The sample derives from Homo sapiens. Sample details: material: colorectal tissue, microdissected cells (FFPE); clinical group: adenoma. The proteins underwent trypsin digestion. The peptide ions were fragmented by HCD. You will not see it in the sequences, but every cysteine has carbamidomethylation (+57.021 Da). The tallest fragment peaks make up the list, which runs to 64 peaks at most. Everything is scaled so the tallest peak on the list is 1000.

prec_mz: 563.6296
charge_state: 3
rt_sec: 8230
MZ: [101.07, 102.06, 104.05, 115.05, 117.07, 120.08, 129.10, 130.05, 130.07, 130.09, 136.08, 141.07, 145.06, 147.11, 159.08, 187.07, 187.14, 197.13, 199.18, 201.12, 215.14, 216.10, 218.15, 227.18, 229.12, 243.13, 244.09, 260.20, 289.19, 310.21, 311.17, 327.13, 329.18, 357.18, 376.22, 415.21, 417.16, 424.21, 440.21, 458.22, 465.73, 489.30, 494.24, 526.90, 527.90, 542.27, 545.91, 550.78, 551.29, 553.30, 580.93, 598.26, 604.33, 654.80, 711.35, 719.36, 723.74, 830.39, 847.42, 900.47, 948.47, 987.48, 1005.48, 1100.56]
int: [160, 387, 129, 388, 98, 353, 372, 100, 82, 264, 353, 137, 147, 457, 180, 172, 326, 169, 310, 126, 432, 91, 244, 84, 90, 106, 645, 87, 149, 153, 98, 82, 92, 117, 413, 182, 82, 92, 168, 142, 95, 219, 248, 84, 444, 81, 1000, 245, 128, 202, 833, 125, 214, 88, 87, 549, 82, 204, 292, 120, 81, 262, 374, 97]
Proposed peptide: GGELTLLGTQDDISAAK
Est. probability: 0.99
PTMs: none; Formula: C71H121N19O28; Theoretical neutral mass: 1687.8628 Da; Matched intensity: 66%; Bond coverage: 14 of 16
Assignments:
101.07 → imm(Q)
102.06 → imm(E)
115.05 → b(2)
129.10 → y(1)-18
130.09 → y(1)-17
141.07 → internal GT-18
147.11 → y(1)
159.08 → internal GT
187.07 → internal GE
187.14 → internal LT-28
197.13 → internal LT-18
199.18 → internal LL-28
201.12 → y(2)-17
215.14 → internal LT
216.10 → a(3)
218.15 → y(2)
227.18 → internal LL
229.12 → internal DI
243.13 → internal EL
244.09 → b(3)
289.19 → y(3)
329.18 → a(4)
357.18 → b(4)
376.22 → y(4)
415.21 → y(8)-18^2+
424.21 → y(8)^2+
440.21 → b(5)-18
458.22 → b(5)
465.73 → y(9)-18^2+
489.30 → y(5)
494.24 → y(10)-18^2+
550.78 → y(11)-18^2+
553.30 → b(6)-18
604.33 → y(6)
719.36 → y(7)
830.39 → y(8)-17
847.42 → y(8)
948.47 → y(9)
987.48 → y(10)-18
1005.48 → y(10)
1100.56 → y(11)-18